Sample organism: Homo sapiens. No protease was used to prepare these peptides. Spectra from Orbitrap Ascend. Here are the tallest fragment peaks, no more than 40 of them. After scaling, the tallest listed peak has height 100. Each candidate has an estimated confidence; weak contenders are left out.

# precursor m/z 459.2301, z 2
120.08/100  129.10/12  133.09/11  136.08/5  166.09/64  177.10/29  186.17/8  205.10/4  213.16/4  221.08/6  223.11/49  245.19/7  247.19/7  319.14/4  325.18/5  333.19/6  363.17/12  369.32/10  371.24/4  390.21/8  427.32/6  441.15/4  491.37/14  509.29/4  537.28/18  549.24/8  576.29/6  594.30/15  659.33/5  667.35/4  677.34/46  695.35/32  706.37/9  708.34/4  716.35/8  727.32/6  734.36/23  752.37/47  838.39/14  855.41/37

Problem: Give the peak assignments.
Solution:
imm. F	120.08
y1	166.09
y2	223.11
b8	752.37
b7-H2O	677.34
b7	695.35
b8-H2O	734.36
b5	537.28
b6	594.30
y4-H2O	363.17
b4	390.21
b3	333.19
b6-H2O	576.29
a5	509.29
y2-H2O	205.10
a7	667.35

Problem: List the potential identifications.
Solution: KGFGFGTGF (prob. 99%)

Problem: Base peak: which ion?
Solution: The ion imm. F accounts for m/z 120.08: the immonium ion of phenylalanine.

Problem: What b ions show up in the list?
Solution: b3, b4, b5, b6, b7 and b8.

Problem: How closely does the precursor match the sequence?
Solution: A theoretical m/z of 459.2294 puts the error at +1.5 ppm.

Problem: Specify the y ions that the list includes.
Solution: y1 and y2.